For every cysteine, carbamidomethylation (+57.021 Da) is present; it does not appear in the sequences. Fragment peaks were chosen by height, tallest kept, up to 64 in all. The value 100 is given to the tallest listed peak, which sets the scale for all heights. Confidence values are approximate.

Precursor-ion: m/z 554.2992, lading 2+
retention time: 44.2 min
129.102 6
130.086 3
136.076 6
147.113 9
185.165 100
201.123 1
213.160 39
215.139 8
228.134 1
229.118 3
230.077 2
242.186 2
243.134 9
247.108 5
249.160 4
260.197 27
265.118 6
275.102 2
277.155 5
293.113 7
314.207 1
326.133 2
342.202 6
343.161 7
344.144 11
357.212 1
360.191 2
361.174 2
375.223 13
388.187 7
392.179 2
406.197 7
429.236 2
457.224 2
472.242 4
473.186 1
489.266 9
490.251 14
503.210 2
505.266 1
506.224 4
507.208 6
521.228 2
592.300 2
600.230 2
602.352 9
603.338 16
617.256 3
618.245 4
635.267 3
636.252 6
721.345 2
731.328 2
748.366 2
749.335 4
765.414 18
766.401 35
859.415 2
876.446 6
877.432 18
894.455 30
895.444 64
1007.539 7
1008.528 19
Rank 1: VLEYLN(+0.98)DLK
Confidence: 0.99
PTMs: deamidation on N6
Error: -1.9 ppm
Matched intensity: 77%
Protein match: Multiple inositol polyphosphate phosphatase 1 (MINPP1, Q9UNW1)
Neutral mass: 1106.584 Da
Order not fixed by the main ion series: none
Assignments:
| m/z | ion |
|---|---|
| 147.113 | y1 +K |
| 260.197 | y2 +L |
| 375.223 | y3 +D |
| 490.251 | y4 +N(+0.98) |
| 603.338 | y5 +L |
| 766.401 | y6 +Y |
| 895.444 | y7 +E |
| 1008.528 | y8 +L |
| 213.160 | b2 +VL |
| 342.202 | b3 +E |
| 505.266 | b4 +Y |
| 129.102 | y1-H2O |
| 130.086 | y1-NH3 |
| 242.186 | y2-H2O |
| 357.212 | y3-H2O |
| 472.242 | y4-H2O |
| 877.432 | y7-H2O |
| 185.165 | a2 |
| 314.207 | a3 |
| 201.123 | internal LN(+0.98)-CO |
| 215.139 | internal LE-CO |
| 229.118 | internal LN(+0.98) |
| 243.134 | internal LE |
| 249.160 | internal YL-CO |
| 265.118 | internal EY-CO |
| 275.102 | internal EY-H2O |
| 277.155 | internal YL |
| 293.113 | internal EY |
| 344.144 | internal LN(+0.98)D |
| 388.187 | internal LEY-H2O |
| 392.179 | internal YLN(+0.98) |
| 406.197 | internal LEY |
| 507.208 | internal YLN(+0.98)D |
| 521.228 | internal EYLN(+0.98) |
| 136.076 | imm. Y |

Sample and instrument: Sample source (organism): Homo sapiens. The enzyme used for digestion was trypsin. Fragment ions were generated by HCD.